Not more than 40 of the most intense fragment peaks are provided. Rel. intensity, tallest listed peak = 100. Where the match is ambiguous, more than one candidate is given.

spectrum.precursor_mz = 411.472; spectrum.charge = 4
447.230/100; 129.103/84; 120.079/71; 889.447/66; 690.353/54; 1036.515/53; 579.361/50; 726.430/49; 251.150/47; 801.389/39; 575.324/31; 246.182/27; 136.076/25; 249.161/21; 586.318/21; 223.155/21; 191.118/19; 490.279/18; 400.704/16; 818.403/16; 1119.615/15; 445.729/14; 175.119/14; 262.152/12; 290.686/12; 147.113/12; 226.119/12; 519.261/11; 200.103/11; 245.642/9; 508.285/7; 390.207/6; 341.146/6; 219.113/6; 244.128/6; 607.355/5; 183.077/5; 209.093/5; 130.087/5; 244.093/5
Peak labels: y1+ = 175.12 | y2+ = 262.15 | y3+ = 390.21 | y4+ = 447.23 | y5+ = 575.32 | y6+ = 690.35 | y7+ = 818.40 | y8+ = 889.45 | y9+ = 1036.52 | b2+ = 251.15 | b4+ = 508.29 | b5+ = 607.36 | y7-NH3+ = 801.39 | y7-H2O++ = 400.70 | b4-H2O+ = 490.28 | b4-H2O++ = 245.64 | a2+ = 223.16 | a5+ = 579.36 | internal FA-CO = 191.12 | internal AQ = 200.10 | internal FA = 219.11 | internal QD = 244.09 | internal DK = 244.13 | imm(F) = 120.08
Proposed sequence: HLKEVFAQDKGQSR
Estimated probability: 99%
Competing matches: none
Modifications: none; Share of listed intensity explained: 68%; Backbone bonds with an ion: 11 of 13; Species: Sordaria macrospora; Measured neutral mass: 1641.859 Da

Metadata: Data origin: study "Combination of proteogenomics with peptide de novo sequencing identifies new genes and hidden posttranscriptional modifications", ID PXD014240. The sample was taken from Sordaria macrospora. Conditions of this sample: strain: R19027 (wild type); genotype: wild type; genome: PRJNA391581; material: mycelium; time: 7 days; medium: BMM liquid medium; method: trypsin digestion, pH 8. enzyme=trypsin.